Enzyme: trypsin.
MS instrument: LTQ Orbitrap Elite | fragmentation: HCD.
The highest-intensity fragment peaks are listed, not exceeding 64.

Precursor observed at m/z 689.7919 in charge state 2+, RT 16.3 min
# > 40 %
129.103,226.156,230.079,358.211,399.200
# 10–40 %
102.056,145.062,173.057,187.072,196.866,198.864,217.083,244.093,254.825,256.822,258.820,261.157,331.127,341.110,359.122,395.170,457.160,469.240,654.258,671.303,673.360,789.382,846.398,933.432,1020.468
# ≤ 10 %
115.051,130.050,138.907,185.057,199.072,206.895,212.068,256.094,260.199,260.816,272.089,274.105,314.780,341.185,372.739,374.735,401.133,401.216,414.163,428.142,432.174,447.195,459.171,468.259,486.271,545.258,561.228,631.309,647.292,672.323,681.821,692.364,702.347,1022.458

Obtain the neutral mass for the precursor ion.
1377.569 Da, obtained as 2 × (m/z − 1.00728).

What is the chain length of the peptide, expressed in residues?
Residues: 14.

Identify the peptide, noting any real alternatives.
DGGESSGSSEQPKN
How sure: secure

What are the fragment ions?
imm. E = 102.056 | y1-H2O = 115.051 | a2 = 145.062 | b2 = 173.057 | b3-H2O = 212.068 | b3 = 230.079 | int. GGE = 244.093 | int. GES-H2O = 256.094 | y2 = 261.157 | int. GES = 274.105 | a4 = 331.127 | b4-H2O = 341.110 | y3-NH3 = 341.185 | y3 = 358.211 | b4 = 359.122 | b5-H2O = 428.142 | int. SSEQ = 432.174 | y4-H2O = 468.259 | y4-NH3 = 469.240 | y4 = 486.271 | y6 = 702.347 | y7 = 789.382 | y8 = 846.398 | y9 = 933.432 | y10 = 1020.468

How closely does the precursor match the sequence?
The theoretical value, m/z 689.7895, yields a relative error of +3.5 ppm.

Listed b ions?
b2, b3 and b4.

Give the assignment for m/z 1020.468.
Identity of m/z 1020.468: y10 - the last 10 residues (SSGSSEQPKN), charge 1+.

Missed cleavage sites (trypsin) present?
Cleavage was missed after K13, for a total of 1.